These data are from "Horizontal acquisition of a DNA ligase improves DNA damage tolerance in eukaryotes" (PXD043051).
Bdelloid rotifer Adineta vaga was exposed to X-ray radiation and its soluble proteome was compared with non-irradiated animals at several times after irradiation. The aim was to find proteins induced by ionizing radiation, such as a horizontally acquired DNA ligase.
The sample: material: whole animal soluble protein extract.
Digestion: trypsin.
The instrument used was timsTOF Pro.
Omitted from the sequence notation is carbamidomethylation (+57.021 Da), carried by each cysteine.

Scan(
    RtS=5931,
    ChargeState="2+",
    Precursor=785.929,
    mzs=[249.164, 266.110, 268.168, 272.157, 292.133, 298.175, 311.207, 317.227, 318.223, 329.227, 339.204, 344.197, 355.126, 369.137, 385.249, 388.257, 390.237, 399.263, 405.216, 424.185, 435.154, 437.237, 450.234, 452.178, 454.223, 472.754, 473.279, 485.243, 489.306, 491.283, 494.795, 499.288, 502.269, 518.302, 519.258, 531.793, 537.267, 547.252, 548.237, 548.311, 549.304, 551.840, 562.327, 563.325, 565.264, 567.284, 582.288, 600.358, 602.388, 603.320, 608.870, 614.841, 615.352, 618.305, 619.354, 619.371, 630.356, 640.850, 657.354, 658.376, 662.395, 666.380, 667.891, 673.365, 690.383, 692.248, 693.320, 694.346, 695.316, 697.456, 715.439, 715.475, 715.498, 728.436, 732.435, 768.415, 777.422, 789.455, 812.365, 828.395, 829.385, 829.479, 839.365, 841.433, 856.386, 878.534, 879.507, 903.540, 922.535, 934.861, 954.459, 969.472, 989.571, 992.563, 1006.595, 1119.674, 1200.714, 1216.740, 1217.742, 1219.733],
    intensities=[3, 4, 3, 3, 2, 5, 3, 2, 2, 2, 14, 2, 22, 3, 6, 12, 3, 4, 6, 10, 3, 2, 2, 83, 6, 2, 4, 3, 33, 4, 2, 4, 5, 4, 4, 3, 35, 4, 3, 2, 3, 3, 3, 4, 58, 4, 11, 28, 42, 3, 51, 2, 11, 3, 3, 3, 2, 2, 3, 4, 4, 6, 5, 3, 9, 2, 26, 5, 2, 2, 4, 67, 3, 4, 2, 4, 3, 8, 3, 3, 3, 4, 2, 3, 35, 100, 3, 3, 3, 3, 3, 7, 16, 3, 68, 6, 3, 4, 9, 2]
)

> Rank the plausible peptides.
(-17.03)-QQDPLQYIITAVAK - 99%

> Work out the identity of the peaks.
y4 = 388.26, y5 = 489.31, y6 = 602.39, y7 = 715.48, y8 = 878.53, y9 = 1006.60, y10 = 1119.67, y11 = 1216.74, y11^2 = 608.87, y12^2 = 666.38, b3 = 355.13, b4 = 452.18, b5 = 565.26, b6 = 693.32, b7 = 856.39, b8 = 969.47, y7-H2O = 697.46, y9-NH3 = 989.57, y9-H2O^2 = 494.80, y11-NH3^2 = 600.36, b4-NH3 = 435.15, b5-H2O = 547.25, b5-NH3 = 548.24, b7-NH3 = 839.37, a4 = 424.19, a5 = 537.27, a7 = 828.40, precursor-NH3^2 = 777.42, PLQ internal = 339.20, YII internal = 390.24, IITA internal = 399.26, LQY internal = 405.22, PLQY internal = 502.27, LQYI internal = 518.30, PLQYI internal = 615.35, PLQYII internal = 728.44

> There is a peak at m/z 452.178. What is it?
It is b4 at m/z 452.178: the first 4 residues (QQDP), charge 1+.

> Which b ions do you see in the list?
b3, b4, b5, b6, b7 and b8.